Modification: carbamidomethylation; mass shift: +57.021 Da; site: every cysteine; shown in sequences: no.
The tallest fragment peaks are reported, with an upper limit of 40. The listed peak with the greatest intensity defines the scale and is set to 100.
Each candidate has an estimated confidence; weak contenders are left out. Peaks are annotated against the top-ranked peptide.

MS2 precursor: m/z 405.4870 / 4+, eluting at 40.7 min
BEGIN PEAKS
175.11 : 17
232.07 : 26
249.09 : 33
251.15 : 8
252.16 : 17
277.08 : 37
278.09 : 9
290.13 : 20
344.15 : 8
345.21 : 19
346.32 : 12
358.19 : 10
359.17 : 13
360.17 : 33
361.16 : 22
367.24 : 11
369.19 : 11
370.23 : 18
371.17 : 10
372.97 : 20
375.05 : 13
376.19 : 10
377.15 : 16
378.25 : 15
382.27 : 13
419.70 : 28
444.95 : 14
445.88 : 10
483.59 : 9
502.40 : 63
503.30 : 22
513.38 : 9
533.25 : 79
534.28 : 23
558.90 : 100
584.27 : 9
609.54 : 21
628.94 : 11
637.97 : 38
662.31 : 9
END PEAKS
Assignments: 175.11 y1; 232.07 y2; 251.15 b2; 345.21 y3; 502.40 b9^2+; 558.90 b10^2+; 609.54 b11^2+; 637.97 b12^2+; 662.31 b6
Potential peptides:
  LHEGKPEVIITGLGR, probability 99%
Modifications: none; Monoisotopic mass: 1617.9202 Da; Mass error: -0.8 ppm; Bond coverage: 8 of 14; Neutral mass: 1617.919 Da; Stretches of unproven order: L1-H2, E3-P6, E7-I9

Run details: The biological source of the sample is Trypanosoma cruzi Dm28c. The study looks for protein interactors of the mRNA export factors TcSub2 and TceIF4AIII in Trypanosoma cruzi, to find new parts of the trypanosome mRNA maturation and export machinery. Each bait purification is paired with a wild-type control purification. Recorded for this sample: strain: Dm28c; treatment: pull-down bait TcSub2. Digestion: trypsin. What were the spectra measured on? LTQ Orbitrap XL ETD. Fragment masses are of low resolution, good to about 0.5 m/z.